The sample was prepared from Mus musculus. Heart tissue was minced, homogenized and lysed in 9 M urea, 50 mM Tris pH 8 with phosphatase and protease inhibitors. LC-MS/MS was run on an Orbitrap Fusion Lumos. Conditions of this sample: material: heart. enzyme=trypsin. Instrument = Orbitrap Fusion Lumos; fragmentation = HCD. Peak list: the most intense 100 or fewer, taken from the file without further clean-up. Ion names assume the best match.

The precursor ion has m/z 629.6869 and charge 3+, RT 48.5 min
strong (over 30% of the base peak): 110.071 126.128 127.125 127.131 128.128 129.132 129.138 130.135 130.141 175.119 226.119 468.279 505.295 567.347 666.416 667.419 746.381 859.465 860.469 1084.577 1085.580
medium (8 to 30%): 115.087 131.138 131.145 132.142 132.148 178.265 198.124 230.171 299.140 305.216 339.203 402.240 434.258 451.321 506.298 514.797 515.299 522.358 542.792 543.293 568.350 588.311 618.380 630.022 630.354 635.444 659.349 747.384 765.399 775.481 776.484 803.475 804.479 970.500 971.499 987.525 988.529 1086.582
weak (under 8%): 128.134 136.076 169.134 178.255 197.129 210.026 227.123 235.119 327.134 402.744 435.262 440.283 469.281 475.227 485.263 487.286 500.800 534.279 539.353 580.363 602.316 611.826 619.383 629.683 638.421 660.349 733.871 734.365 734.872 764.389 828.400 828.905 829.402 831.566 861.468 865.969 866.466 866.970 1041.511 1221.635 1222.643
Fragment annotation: Imm-H = 110.07; reporter ion = 126.13; reporter ion = 127.13; reporter ion = 127.13; reporter ion = 128.13; reporter ion = 128.13; reporter ion = 129.13; reporter ion = 129.14; reporter ion = 130.14; reporter ion = 130.14; reporter ion = 131.14; reporter ion = 131.15; reporter ion = 132.14; reporter ion = 132.15; Imm-Y = 136.08; y1 = 175.12; internal PQ-CO = 198.12; internal PQ = 226.12; internal PQ M+1 = 227.12; internal HP = 235.12; cleaved tag = 305.22; internal PQI = 339.20; b4++ = 402.24; b4++ M+1 = 402.74; a1 = 440.28; b1 = 468.28; b1 M+1 = 469.28; y4 = 475.23; y9-H2O++ = 485.26; b6++ = 514.80; b6++ M+1 = 515.30; y10-NH3++ = 534.28; a2 = 539.35; y10++ = 542.79; y10++ M+1 = 543.29; b2 = 567.35; b2 M+1 = 568.35; y5 = 588.31; y11-H2O++ = 602.32; precursor+++ = 629.68; a3 = 638.42; y6 = 659.35; y6 M+1 = 660.35; b3 = 666.42; b3 M+1 = 667.42; y7 = 746.38; y7 M+1 = 747.38; a4 = 775.48; a4 M+1 = 776.48; b4 = 803.48; b4 M+1 = 804.48; y8 = 859.47; y8 M+1 = 860.47; y8 M+2 = 861.47; y9-NH3 = 970.50; y9-NH3 M+1 = 971.50; y9 = 987.53; y9 M+1 = 988.53; y10 = 1084.58; y10 M+1 = 1085.58; y10 M+2 = 1086.58; y11 = 1221.64; y11 M+1 = 1222.64
Putative peptide: [+304.2071]-YVVHPQISALNADR
Certainty: high, 99%
Alternative assignments: n/a
Modified residues: a TMTpro tag on the N-terminus
Chemical formula: C78[13C]7H136N22[15N]2O24
Bonds covered: 11 of 13
Source protein: Large ribosomal subunit protein mL65 (Mrps30, Q9D0G0)
Location: 91-104
Organism: Mus musculus
Neutral mass: 1886.039 Da